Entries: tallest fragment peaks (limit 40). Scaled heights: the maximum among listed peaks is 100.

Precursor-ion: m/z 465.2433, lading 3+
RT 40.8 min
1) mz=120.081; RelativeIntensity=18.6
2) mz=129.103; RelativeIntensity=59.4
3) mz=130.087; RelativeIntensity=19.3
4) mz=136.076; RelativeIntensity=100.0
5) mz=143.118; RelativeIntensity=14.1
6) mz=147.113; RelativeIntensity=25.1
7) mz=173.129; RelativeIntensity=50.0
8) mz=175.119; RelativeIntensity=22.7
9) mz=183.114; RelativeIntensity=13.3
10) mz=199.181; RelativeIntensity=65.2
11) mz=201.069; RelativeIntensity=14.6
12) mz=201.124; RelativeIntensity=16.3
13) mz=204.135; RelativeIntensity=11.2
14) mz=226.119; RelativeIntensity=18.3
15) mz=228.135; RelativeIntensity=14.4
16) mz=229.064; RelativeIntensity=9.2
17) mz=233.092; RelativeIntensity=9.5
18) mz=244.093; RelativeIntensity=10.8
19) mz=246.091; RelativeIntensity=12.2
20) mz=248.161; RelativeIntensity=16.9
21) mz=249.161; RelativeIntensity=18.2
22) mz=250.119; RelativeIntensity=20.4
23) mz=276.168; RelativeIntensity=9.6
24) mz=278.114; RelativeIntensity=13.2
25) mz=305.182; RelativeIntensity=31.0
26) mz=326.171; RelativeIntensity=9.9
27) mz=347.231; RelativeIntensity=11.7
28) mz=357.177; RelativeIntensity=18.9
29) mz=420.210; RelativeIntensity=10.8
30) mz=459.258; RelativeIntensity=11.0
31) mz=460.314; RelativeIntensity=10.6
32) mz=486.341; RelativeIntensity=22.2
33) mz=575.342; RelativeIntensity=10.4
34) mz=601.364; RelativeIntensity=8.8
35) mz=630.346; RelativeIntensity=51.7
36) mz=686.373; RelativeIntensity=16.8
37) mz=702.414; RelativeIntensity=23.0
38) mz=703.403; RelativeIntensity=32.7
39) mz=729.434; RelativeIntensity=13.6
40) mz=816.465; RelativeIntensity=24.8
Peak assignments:
147.11 y1
204.14 y2
305.18 y3
420.21 y4
630.35 y6
246.09 b2
129.10 y1-H2O
130.09 y1-NH3
229.06 b2-NH3
326.17 internal PLD
136.08 imm(Y)
Possible sequences: {"MNYLNKPLDTGK": "99%"}
Elemental formula: C61H100N16O19S | Precursor error: +0.7 ppm | Intensity explained: 38% | Measured neutral mass: 1392.708 Da | Residues whose order the peaks leave open: M1-N2, Y3-K6, P7-L8

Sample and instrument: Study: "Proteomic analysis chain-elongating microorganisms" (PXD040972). Experimental condition: organism: Clostridium kluyveri-dominated enrichment culture; material: cell pellet; medium: mineral medium. Proteins were digested with trypsin. The instrument in this experiment was Q Exactive; ions were fragmented by HCD.